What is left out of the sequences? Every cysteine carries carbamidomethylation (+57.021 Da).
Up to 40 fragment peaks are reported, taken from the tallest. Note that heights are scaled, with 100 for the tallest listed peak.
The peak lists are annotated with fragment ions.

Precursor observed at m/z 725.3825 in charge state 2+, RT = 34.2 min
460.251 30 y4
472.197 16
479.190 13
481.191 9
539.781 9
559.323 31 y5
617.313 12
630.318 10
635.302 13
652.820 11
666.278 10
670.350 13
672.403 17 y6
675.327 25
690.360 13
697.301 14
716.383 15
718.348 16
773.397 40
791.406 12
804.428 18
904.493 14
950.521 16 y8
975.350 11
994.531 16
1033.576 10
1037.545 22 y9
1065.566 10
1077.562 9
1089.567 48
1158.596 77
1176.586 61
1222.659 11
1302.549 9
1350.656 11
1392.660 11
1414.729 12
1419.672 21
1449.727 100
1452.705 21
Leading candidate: INGQSFMIVGQQK, 0.90
Modified residues: none
Elemental formula: C63H104N18O19S
Theoretical neutral mass: 1448.7446 Da
Error: +4.0 ppm
Share of listed intensity explained: 14%
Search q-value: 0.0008
Neutral mass: 1448.750 Da
Residues whose order the peaks leave open: I1-Q4, F6-M7, G10-K13

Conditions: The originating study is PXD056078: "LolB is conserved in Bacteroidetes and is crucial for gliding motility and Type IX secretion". The biological material was derived from Flavobacterium johnsoniae. The sample was digested using trypsin. The data come from timsTOF Pro.